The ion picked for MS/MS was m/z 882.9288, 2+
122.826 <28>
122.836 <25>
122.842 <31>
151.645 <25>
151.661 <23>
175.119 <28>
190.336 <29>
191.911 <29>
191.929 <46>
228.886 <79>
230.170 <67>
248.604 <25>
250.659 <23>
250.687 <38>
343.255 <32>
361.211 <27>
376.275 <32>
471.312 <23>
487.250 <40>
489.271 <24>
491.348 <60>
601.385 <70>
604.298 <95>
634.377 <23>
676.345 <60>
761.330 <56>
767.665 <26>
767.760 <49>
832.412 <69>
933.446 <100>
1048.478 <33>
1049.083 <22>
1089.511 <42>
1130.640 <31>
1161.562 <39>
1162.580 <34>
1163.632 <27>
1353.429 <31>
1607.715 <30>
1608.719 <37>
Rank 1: [TMT6plex]-MQDLN[Deamidated]AADVEAAMR (99%)
PTMs: a TMT 6/10/11-plex tag on the N-terminus and deamidation on N5 | Elemental formula: C69[13C]4H122N19[15N]O26S2 | Share of listed intensity explained: 36% | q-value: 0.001 | Protein: Large ribosomal subunit protein uL11 (rplK, A0A0D6U4B9) | Location: 113-126 | Taxon: Lacticaseibacillus rhamnosus | Precursor neutral mass: 1763.843 Da
Fragment assignments:
m/z 175.119: y1
m/z 230.170: tag ion
m/z 361.211: b1
m/z 489.271: b2
m/z 604.298: b3
m/z 676.345: y6
m/z 832.412: b5
m/z 933.446: y9
m/z 1048.478: y10
m/z 1089.511: b8
m/z 1161.562: y11

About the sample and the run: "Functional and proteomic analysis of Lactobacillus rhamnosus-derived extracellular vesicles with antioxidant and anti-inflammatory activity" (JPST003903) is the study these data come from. Species of origin: Lacticaseibacillus rhamnosus. Sample details: strain: BS-Pro-8 (KCTC 15876BP); material: bacterial vesicles (extracellular vesicles and cell-derived vesicles, pooled); method: TMT 6-plex, nano-LC C18, Orbitrap Exploris 480; tmt channels: extracellular vesicles and cell-derived vesicles. The proteins had been digested by trypsin. Fragmentation mode: HCD.